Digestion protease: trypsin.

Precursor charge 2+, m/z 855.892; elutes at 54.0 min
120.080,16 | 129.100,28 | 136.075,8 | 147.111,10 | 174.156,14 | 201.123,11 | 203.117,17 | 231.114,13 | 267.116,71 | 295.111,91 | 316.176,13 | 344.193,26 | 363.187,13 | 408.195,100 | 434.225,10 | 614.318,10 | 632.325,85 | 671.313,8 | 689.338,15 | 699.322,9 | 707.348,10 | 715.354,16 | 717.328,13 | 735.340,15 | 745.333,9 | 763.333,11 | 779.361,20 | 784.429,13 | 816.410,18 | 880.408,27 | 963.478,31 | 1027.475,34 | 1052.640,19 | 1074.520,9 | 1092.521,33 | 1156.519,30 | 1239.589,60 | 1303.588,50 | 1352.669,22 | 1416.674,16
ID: M[Oxidation]FLFEFTM[Oxidation]PTASEK [near certain, 99%]
Molecular formula: C78H115N15O24S2 | Intensity explained: 74% | Bonds covered: 10 of 13 | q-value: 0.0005 | Neutral mass: 1709.769 Da
Identified fragments:
120.080,16 = imm. F | 129.100,28 = ? | 136.075,8 = ? | 147.111,10 = y1 | 174.156,14 = ? | 201.123,11 = ? | 203.117,17 = ? | 231.114,13 = b2-CH4SO | 267.116,71 = a2 | 295.111,91 = b2 | 316.176,13 = ? | 344.193,26 = ? | 363.187,13 = y3 | 408.195,100 = b3 | 434.225,10 = y4 | 614.318,10 = y6-H2O | 632.325,85 = y6 | 671.313,8 = ? | 689.338,15 = ? | 699.322,9 = ? | 707.348,10 = ? | 715.354,16 = ? | 717.328,13 = ? | 735.340,15 = ? | 745.333,9 = ? | 763.333,11 = ? | 779.361,20 = y7 | 784.429,13 = ? | 816.410,18 = y8-CH4SO | 880.408,27 = y8 | 963.478,31 = y9-CH4SO | 1027.475,34 = y9 | 1052.640,19 = ? | 1074.520,9 = ? | 1092.521,33 = y10-CH4SO | 1156.519,30 = y10 | 1239.589,60 = y11-CH4SO | 1303.588,50 = y11 | 1352.669,22 = y12-CH4SO | 1416.674,16 = y12